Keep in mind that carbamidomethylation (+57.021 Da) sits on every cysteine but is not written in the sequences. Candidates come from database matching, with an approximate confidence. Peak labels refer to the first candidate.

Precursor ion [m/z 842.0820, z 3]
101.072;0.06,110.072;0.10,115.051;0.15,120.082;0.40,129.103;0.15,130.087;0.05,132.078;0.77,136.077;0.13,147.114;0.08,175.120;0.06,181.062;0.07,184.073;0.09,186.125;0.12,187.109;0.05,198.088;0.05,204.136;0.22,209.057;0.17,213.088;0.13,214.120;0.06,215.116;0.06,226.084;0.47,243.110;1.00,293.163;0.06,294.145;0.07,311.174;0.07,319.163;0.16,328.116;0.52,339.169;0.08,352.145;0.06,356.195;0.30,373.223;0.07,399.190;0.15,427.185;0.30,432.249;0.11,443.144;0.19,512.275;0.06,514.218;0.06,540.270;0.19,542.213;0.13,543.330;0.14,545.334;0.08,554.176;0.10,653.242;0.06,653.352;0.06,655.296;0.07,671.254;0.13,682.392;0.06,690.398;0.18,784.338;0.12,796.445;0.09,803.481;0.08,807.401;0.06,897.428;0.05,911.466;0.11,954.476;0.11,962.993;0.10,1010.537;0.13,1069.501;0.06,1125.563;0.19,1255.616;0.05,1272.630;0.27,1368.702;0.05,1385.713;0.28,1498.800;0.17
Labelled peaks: 101.072: immonium Q, 110.072: immonium H, 120.082: immonium F, 129.103: y1-H2O, 130.087: y1-NH3, 147.114: y1, 186.125: y2-H2O, 187.109: y2-NH3, 204.136: y2, 213.088: DP internal, 215.116: a2, 226.084: b2-NH3, 243.110: b2, 319.163: y3, 328.116: DPD internal, 339.169: b3-NH3, 356.195: b3, 427.185: PDDV internal, 432.249: y4, 443.144: DPDD internal, 540.270: PDDVI internal, 545.334: y5, 653.352: PDDVIL internal, 682.392: y6, 911.466: y8, 954.476: y17-NH3++, 962.993: y17++, 1010.537: y9, 1125.563: y10, 1272.630: y11, 1385.713: y12, 1498.800: y13
Interpretation: NQIEDPDDVILFDVDNHLIDGK 99%
Formula: C110H170N28O40 | Calculated mass: 2523.2129 Da | Error: +4.5 ppm | Share of listed intensity explained: 64% | Backbone bonds with an ion: 15 of 21 | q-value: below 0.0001 | Protein: Tyrosine--tRNA ligase (CAALFM_C601050WA, Q59WU2) | Protein positions: 463-484 | Measured neutral mass: 2523.224 Da | Order not fixed by the main ion series: N1-Q2, E4-D5, P6-V9, D15-N16

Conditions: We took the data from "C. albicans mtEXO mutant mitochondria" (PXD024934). Species of origin: Candida albicans. Sample details: material: isolated mitochondria; extract: FASP trypsin digest. The enzyme used for digestion was trypsin. Fragment spectra were generated by HCD and measured on LTQ Orbitrap Elite.